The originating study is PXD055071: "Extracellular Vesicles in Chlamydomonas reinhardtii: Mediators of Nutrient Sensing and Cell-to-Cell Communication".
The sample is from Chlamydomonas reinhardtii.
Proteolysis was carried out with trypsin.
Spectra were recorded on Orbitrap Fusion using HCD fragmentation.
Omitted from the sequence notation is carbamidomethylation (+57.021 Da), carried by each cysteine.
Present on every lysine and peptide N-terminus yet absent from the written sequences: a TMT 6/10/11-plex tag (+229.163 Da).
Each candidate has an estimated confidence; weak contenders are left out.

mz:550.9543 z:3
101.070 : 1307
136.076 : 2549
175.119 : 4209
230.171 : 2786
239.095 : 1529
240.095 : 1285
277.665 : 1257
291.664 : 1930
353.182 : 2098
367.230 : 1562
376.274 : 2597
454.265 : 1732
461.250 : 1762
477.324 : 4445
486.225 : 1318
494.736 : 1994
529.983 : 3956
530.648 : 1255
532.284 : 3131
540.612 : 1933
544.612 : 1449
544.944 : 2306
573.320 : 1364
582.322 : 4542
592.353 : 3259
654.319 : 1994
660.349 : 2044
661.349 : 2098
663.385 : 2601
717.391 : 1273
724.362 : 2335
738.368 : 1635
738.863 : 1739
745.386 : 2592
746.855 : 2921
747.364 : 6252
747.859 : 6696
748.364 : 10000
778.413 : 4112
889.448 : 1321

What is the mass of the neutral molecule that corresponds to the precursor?
1649.841 Da, which is the difference m/z − 1.00728 multiplied by 3.

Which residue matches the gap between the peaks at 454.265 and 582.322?
The difference is 128.057, which corresponds to glutamine (Q), residue mass 128.059.

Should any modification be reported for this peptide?
No modifications to list.

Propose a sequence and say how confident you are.
HSQYQDADTK
Match probability: 0.99
Also possible: none

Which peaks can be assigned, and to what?
Q immonium = 101.070 | Y immonium = 136.076 | cleaved tag = 230.171 | b3++ = 291.664 | b1+ = 367.230 | y1+ = 376.274 | b2+ = 454.265 | y2+ = 477.324 | b6-NH3++ = 486.225 | b6++ = 494.736 | precursor-H2O+++ = 544.944 | b3+ = 582.322 | y3+ = 592.353 | y4+ = 663.385 | a4+ = 717.391 | b4+ = 745.386 | y5+ = 778.413 | y6-NH3+ = 889.448